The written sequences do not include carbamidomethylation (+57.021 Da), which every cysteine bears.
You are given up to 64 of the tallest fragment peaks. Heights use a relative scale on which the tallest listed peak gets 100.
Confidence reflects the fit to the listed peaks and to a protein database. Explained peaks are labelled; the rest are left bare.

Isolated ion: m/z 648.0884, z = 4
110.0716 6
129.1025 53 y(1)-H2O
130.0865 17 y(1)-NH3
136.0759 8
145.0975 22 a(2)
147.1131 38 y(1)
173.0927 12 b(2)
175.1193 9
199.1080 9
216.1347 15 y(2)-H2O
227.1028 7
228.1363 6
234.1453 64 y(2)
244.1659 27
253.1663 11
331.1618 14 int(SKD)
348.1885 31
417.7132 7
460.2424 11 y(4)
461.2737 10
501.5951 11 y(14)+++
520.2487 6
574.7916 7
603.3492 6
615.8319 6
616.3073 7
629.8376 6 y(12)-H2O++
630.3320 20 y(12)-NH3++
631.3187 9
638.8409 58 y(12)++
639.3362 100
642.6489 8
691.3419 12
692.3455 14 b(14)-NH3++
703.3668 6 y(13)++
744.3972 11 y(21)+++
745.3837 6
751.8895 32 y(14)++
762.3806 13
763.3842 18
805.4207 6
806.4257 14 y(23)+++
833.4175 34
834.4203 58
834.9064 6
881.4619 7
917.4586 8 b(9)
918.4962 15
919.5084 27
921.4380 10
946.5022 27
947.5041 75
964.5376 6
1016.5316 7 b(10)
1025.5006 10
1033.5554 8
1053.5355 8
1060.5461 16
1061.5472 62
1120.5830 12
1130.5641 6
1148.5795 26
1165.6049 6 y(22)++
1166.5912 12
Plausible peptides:
#1 TASVLSKDDVAPESGDTTVKKPESK	probable, 90%
Elemental formula: C109H185N29O43 | Precursor error: +2.5 ppm | Intensity explained: 36% | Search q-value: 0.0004 | From protein: Ribosomal L1 domain-containing protein 1 (RSL1D1, O76021) | Position in protein: 312-336 | Precursor neutral mass: 2588.324 Da | Order not shown by the fragments: T1-A2, L5-D9, S14-K21, P22-E23

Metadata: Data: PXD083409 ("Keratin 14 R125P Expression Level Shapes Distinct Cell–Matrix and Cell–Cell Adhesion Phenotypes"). organism=Homo sapiens. The sample: material: integrin adhesion complexes from keratinocytes; time: 72 h culture; extract: DTBP-crosslinked integrin adhesion complex isolation, in-gel trypsin digestion. Enzyme used for proteolysis: trypsin. What were the spectra measured on? Q Exactive HF.